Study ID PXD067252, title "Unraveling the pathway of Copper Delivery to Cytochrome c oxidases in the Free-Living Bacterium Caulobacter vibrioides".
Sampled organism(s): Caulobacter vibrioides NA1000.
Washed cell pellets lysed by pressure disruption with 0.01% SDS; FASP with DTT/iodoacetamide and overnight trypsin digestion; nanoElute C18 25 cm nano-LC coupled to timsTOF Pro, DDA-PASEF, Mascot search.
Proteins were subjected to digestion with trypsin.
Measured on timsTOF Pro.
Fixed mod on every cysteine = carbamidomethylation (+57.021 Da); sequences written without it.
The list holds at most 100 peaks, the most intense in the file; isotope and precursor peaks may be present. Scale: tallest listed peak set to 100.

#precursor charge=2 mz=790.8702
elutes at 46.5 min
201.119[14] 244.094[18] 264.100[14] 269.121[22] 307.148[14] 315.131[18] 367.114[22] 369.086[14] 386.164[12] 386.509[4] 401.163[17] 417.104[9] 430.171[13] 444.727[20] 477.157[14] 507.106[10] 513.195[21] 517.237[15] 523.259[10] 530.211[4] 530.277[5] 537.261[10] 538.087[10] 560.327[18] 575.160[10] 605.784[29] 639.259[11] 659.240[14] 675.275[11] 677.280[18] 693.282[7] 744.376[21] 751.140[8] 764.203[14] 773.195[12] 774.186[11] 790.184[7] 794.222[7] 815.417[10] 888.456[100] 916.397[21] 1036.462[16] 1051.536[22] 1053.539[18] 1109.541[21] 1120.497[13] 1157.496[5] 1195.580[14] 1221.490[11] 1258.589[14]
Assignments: y(7) 888.456; y(8) 1051.536; b(6)-17 513.195; y(7)^2+ 444.727; b(2) 244.094; b(3) 315.131; y(10) 1195.580; b(4) 386.164; b(7)-18 675.275; b(7) 693.282; b(6) 530.211
Candidate: NEAASGYPPYNIER
Estimated probability: 0.90
Alternative assignments: none close
Molecular formula: C69H101N19O24 | Theoretical neutral mass: 1579.7267 Da | Precursor error: -0.5 ppm | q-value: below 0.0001 | Protein: Small heat shock protein (CCNA_02341, A0A0H3CAF1) | Position in protein: 29-42 | Neutral mass: 1579.726 Da | Stretches of unproven order: N1-E2, S5-G6, P8-R14